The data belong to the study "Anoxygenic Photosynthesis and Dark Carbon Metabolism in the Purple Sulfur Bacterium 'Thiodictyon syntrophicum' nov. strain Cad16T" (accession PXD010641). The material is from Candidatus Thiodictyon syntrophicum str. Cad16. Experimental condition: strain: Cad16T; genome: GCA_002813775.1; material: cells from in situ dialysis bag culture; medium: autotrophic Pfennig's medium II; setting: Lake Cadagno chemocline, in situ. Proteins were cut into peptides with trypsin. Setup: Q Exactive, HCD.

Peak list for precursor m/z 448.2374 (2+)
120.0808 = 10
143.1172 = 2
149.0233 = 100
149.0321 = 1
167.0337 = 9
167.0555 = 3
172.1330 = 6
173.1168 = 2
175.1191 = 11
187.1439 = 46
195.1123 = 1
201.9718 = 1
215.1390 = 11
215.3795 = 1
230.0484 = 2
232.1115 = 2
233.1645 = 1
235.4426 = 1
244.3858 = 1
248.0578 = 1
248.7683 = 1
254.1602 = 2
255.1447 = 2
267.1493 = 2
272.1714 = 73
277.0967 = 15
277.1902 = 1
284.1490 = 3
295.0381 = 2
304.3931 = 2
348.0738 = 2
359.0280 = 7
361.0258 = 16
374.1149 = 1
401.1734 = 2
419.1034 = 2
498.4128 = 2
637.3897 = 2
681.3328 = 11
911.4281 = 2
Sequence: TLFFDPR
Estimated probability: 75%
Peaks accounted for: 120.0808 is Imm-F, 175.1191 is y1, 187.1439 is a2, 215.1390 is b2, 254.1602 is y2-H2O, 255.1447 is y2-NH3, 272.1714 is y2, 681.3328 is y5